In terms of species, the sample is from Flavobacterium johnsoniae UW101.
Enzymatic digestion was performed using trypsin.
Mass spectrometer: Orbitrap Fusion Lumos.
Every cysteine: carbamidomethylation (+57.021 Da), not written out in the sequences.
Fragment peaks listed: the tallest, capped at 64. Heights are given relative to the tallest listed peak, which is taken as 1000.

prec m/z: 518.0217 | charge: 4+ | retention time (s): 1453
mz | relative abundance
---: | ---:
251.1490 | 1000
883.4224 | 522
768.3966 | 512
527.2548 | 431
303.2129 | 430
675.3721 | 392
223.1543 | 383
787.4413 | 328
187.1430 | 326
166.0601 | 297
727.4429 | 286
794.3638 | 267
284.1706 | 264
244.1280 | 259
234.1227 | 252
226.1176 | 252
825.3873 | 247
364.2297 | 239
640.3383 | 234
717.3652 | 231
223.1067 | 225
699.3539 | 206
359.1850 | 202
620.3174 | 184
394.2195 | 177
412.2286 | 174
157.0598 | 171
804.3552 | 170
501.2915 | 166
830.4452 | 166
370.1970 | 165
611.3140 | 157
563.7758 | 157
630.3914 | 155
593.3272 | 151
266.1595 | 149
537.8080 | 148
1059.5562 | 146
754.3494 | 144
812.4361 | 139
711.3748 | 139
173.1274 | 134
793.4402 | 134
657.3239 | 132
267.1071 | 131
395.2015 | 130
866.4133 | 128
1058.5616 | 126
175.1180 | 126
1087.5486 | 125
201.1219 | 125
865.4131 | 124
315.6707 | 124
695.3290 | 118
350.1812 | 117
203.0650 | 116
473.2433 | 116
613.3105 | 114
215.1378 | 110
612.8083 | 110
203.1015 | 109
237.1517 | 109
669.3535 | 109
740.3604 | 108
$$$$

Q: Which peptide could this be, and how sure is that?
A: IHIHESILDKN[Deamidated]GAIDQHK
Est. probability: 99%
Not ruled out: none found

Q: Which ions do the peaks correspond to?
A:
- y2, 284.17
- y3, 412.23
- y4, 527.25
- y5, 640.34
- y6, 711.37
- y7, 768.40
- y8, 883.42
- y10^2, 563.78
- y11^2, 620.32
- b2, 251.15
- b3, 364.23
- b4, 501.29
- b5^2, 315.67
- b6, 717.37
- b6^2, 359.19
- b7, 830.45
- b9, 1058.56
- y2-H2O, 266.16
- y3-H2O, 394.22
- y3-NH3, 395.20
- y8-H2O, 865.41
- y11-H2O^2, 611.31
- b6-H2O, 699.35
- b6-H2O^2, 350.18
- b7-H2O, 812.44
- a2, 223.15
- SI-CO internal, 173.13
- SI internal, 201.12
- DK internal, 244.13
- HE internal, 267.11
- y8-H2O+i, 866.41
- b9+i, 1059.56

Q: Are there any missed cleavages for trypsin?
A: missed=1; after K10.

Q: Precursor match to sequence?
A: The error is -6.0 ppm, given a calculated m/z of 518.0248.

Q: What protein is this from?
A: Conserved protein/domain typically associated with flavoprotein oxygenase DIM6/NTAB family-like protein (Fjoh_1593, A5FJK1), residues 162 to 179.